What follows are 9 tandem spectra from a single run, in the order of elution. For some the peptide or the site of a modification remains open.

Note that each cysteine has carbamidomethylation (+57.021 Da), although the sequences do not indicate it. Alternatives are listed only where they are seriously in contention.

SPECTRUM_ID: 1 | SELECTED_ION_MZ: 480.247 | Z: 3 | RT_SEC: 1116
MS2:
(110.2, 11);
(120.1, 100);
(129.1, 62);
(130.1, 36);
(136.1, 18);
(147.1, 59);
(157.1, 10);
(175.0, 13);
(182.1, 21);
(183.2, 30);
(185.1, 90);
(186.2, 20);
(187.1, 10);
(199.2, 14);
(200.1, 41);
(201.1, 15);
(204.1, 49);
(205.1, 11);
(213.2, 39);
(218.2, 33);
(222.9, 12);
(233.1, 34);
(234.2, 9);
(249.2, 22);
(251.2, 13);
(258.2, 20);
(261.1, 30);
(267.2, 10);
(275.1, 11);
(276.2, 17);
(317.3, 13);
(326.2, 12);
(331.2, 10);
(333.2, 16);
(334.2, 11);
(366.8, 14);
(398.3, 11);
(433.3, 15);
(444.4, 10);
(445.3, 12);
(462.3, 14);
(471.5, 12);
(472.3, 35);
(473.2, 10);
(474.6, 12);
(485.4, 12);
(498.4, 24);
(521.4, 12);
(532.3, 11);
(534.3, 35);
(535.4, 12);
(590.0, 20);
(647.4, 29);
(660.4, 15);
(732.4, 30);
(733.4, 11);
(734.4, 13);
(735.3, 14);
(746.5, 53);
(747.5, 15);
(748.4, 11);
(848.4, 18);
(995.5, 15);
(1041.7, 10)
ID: FLHHETDDIIAK
Confidence: secure, 99%
Chemical formula: C65H99N17O20
Share of listed intensity explained: 33%
Peak assignments: 110.2 = immonium H, 120.1 = immonium F, 129.1 = y1-H2O, 147.1 = y1, 218.2 = y2, 222.9 = y4(2+), 233.1 = a2, 261.1 = b2, 331.2 = y3, 398.3 = b3, 444.4 = y4, 474.6 = p-H2O(3+), 498.4 = b8(2+), 521.4 = y9(2+), 590.0 = y10(2+), 995.5 = b8, 1041.7 = y9

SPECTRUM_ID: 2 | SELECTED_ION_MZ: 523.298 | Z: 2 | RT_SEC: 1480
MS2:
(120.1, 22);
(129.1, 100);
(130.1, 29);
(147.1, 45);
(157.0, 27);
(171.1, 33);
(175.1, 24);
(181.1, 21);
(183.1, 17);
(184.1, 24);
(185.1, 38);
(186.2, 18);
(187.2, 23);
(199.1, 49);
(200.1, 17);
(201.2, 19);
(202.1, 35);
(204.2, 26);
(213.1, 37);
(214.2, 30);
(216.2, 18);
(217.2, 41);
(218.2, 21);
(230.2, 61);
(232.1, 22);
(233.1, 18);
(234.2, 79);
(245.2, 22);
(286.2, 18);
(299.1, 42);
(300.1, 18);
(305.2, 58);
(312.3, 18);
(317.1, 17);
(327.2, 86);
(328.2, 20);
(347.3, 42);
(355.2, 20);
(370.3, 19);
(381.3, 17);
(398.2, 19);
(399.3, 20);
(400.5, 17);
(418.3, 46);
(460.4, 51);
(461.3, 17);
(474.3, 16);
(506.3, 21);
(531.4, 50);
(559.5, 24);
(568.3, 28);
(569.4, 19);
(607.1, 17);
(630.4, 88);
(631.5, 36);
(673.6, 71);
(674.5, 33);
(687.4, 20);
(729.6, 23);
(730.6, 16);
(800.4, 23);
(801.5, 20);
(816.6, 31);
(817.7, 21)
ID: NDSVVILTGK
Confidence: secure, 99%
Chemical formula: C45H80N12O16
Share of listed intensity explained: 38%
Peak assignments: 129.1 = y1-H2O, 147.1 = y1, 187.2 = y2-NH3, 202.1 = a2, 204.2 = y2, 213.1 = b2-NH3, 230.2 = b2, 299.1 = b3-H2O, 305.2 = y3, 317.1 = b3, 398.2 = b4-H2O, 399.3 = b4-NH3, 418.3 = y4, 531.4 = y5, 630.4 = y6, 631.5 = y6 M+1, 729.6 = y7, 816.6 = y8, 817.7 = y8 M+1

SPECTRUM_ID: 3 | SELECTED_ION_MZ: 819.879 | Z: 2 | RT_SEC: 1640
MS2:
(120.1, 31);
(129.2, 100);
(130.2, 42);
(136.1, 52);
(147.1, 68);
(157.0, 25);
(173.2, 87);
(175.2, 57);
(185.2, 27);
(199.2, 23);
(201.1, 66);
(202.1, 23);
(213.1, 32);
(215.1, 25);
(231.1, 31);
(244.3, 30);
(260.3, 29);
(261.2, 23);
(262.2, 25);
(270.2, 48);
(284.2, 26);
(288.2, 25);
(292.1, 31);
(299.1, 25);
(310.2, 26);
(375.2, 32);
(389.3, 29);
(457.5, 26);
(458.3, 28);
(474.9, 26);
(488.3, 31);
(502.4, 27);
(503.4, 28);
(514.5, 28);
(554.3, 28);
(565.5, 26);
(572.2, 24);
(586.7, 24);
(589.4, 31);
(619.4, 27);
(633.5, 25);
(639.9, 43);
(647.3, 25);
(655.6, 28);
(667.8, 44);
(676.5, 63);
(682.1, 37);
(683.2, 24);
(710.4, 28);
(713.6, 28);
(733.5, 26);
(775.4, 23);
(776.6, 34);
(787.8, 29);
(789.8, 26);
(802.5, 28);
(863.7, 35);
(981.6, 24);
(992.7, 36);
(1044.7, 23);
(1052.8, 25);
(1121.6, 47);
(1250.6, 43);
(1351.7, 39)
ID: SSITEEEYKDFYK
Confidence: secure, 99%
Chemical formula: C74H107N15O27
Share of listed intensity explained: 44%
Peak assignments: 120.1 = immonium F, 129.2 = y1-H2O, 136.1 = immonium Y, 147.1 = y1 or a2, 157.0 = b2-H2O, 175.2 = b2, 260.3 = a3, 270.2 = b3-H2O, 288.2 = b3, 292.1 = y2-H2O, 310.2 = y2, 389.3 = b4, 457.5 = y3, 554.3 = y4-H2O, 572.2 = y4, 619.4 = a6, 647.3 = b6, 676.5 = y10(2+), 776.6 = y12(2+) or b7, 863.7 = y6, 992.7 = y7, 1121.6 = y8, 1250.6 = y9, 1351.7 = y10

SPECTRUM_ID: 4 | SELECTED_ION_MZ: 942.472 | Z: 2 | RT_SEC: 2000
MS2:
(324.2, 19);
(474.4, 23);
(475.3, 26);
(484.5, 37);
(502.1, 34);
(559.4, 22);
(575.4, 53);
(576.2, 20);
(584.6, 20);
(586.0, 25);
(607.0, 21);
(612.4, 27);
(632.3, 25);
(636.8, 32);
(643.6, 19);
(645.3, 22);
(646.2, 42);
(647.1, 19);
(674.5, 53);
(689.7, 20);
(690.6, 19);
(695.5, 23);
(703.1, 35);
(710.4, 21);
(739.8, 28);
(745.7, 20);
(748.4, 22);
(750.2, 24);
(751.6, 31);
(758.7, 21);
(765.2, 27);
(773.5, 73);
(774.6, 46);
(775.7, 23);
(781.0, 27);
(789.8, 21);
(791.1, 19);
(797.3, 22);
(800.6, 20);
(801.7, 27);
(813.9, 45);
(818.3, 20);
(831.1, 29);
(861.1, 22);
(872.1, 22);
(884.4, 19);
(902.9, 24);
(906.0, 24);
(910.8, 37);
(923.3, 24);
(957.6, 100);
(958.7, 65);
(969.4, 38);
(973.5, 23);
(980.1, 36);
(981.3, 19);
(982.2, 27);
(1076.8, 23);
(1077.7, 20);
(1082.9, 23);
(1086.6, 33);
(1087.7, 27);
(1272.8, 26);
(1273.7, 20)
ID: (-17.03)-QIVSNSGEEPSVVTNNVK
Confidence: probable, 90%
Chemical formula: C79H130N22O31
Share of listed intensity explained: 35%
Peak assignments: 324.2 = b3, 474.4 = y4, 575.4 = y5, 576.2 = y5 M+1, 612.4 = b6, 636.8 = y12(2+), 674.5 = y6, 773.5 = y7, 774.6 = y7 M+1, 781.0 = y15(2+), 957.6 = y9, 958.7 = y9 M+1, 1086.6 = y10, 1087.7 = y10 M+1, 1272.8 = y12, 1273.7 = y12 M+1

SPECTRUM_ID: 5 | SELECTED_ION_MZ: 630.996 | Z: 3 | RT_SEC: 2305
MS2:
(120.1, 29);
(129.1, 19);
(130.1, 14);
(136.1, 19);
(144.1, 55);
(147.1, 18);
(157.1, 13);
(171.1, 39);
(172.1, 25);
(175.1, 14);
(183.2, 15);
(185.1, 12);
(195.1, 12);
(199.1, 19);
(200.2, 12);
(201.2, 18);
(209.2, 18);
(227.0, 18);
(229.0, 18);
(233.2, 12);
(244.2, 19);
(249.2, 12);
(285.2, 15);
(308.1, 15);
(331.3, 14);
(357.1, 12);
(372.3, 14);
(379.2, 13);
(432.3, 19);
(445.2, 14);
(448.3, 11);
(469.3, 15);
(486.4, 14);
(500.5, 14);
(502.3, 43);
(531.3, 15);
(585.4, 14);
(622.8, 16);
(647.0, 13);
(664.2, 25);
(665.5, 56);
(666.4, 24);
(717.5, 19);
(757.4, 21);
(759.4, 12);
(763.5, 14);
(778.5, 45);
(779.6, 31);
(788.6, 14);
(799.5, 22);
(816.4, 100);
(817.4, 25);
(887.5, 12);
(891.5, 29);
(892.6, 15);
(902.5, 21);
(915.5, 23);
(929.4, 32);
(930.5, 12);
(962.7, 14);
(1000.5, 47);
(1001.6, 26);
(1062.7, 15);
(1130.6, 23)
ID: HAYSQDGGLAILYGNLAK
Confidence: secure, 99%
Chemical formula: C85H131N23O26
Share of listed intensity explained: 43%
Peak assignments: 136.1 = immonium Y, 147.1 = y1, 201.2 = y2-NH3, 209.2 = b2, 331.3 = y3, 372.3 = b3, 445.2 = y4, 502.3 = y5, 665.5 = y6, 666.4 = y6 M+1, 759.4 = b7, 778.5 = y7, 816.4 = b8, 817.4 = b8 M+1, 891.5 = y8, 892.6 = y8 M+1, 929.4 = b9, 930.5 = b9 M+1, 962.7 = y9, 1000.5 = b10, 1001.6 = b10 M+1

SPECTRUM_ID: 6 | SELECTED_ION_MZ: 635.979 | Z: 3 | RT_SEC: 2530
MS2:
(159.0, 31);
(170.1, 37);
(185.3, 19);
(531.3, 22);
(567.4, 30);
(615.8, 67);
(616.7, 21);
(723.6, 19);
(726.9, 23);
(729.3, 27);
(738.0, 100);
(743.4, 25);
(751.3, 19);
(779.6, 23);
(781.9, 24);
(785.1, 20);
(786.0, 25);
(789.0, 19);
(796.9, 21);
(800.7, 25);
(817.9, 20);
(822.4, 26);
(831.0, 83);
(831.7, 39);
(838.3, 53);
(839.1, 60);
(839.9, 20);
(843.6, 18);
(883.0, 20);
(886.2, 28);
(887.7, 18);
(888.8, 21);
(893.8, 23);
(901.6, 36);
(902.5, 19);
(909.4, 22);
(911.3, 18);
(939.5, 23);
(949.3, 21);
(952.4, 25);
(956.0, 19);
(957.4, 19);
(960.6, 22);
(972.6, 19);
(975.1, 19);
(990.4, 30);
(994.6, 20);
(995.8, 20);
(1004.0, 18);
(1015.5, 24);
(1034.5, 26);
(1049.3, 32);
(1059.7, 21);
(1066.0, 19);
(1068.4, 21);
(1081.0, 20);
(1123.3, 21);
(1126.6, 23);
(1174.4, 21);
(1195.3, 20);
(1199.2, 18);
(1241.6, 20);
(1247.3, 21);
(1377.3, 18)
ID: NMWNNIVSISSDVDRR
Confidence: probable, 90%
Chemical formula: C79H128N26O27S
Share of listed intensity explained: 17%
Peak assignments: 159.0 = immonium W, 567.4 = y10(2+), 738.0 = y13(2+), 779.6 = b14-H2O(2+), 831.0 = y14(2+), 1034.5 = y9

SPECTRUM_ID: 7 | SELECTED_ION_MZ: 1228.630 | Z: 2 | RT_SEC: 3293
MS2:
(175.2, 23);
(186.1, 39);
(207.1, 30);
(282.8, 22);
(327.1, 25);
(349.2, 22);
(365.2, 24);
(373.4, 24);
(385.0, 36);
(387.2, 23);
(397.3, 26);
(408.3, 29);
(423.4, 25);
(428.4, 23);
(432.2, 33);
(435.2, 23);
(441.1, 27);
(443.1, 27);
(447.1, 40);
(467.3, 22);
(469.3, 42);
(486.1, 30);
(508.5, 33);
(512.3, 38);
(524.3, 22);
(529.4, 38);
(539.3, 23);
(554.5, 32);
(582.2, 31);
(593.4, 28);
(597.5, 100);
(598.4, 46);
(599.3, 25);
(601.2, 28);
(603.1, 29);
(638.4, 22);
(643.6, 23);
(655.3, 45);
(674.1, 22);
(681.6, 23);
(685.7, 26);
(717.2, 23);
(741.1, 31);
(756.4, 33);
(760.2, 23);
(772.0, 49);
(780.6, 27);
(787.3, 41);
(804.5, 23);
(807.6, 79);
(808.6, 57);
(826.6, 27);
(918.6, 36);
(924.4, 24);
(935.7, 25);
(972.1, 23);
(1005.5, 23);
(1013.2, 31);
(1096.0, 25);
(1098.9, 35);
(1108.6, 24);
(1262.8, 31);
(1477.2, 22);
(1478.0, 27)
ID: NGENALAFYTNYYQPIPLVLR
Confidence: probable, 90%
Chemical formula: C115H170N28O32
Share of listed intensity explained: 23%
Peak assignments: 175.2 = y1, 387.2 = y3 or a4, 397.3 = b4-H2O, 469.3 = b5-NH3, 486.1 = b5, 582.2 = b6-NH3, 597.5 = y5, 598.4 = y5 M+1, 807.6 = y7, 935.7 = y8, 1098.9 = y9

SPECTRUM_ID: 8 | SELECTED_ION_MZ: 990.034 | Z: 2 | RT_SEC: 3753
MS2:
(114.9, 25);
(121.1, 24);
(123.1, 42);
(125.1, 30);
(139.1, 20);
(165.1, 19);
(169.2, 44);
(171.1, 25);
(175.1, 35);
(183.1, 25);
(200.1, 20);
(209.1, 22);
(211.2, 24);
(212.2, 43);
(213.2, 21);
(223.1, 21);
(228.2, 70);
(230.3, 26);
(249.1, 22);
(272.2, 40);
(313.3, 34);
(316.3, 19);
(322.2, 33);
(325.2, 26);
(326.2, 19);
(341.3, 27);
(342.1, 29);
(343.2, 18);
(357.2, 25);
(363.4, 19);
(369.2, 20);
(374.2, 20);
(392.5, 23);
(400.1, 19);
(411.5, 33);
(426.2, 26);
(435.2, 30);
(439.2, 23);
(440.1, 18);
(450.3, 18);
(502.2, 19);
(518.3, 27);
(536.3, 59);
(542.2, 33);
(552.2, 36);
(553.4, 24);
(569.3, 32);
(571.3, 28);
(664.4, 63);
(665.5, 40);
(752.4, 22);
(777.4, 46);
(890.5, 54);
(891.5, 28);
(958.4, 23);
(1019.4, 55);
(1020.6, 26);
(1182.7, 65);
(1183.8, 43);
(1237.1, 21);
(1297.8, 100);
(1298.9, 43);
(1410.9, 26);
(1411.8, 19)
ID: INLNNLDYEILQTIFR
Confidence: secure, 99%
Chemical formula: C90H143N23O27
Share of listed intensity explained: 50%
Peak assignments: 175.1 = y1, 200.1 = a2, 211.2 = b2-NH3, 228.2 = b2, 313.3 = a3, 322.2 = y2, 341.3 = b3, 435.2 = y3, 518.3 = y4-H2O, 536.3 = y4, 552.2 = b5-NH3, 569.3 = b5, 664.4 = y5, 777.4 = y6, 890.5 = y7, 891.5 = y7 M+1, 1019.4 = y8, 1020.6 = y8 M+1, 1182.7 = y9, 1183.8 = y9 M+1, 1297.8 = y10, 1298.9 = y10 M+1, 1410.9 = y11, 1411.8 = y11 M+1

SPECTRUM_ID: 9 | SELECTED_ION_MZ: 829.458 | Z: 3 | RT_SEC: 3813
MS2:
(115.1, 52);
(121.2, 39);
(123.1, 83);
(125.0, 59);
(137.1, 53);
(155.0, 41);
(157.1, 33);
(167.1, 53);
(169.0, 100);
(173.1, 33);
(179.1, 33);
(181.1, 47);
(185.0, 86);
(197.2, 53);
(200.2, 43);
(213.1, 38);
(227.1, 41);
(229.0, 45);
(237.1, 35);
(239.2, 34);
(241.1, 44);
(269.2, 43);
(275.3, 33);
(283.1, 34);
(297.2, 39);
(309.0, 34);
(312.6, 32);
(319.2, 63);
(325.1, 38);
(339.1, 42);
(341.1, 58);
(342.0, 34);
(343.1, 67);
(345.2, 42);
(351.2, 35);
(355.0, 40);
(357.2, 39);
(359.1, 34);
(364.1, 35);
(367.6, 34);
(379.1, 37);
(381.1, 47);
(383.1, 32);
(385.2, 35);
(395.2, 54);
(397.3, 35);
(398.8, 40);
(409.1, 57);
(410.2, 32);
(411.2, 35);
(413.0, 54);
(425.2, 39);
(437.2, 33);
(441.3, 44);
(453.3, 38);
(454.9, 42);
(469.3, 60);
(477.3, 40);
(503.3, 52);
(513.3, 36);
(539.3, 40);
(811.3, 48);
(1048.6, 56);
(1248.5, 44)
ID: NLDLTIIDQVITVSSEEAILTAK
Confidence: uncertain, 60%
Peak assignments: 200.2 = a2 or y2-H2O, 319.2 = y3, 343.1 = b3, 1048.6 = y10, 1248.5 = y12

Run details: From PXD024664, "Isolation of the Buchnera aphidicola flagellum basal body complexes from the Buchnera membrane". Sample from Buchnera aphidicola str. APS (Acyrthosiphon pisum). Proteolysis was carried out with trypsin. Instrument used: Orbitrap Fusion. The fragment scans are low resolution (about ±0.5 m/z).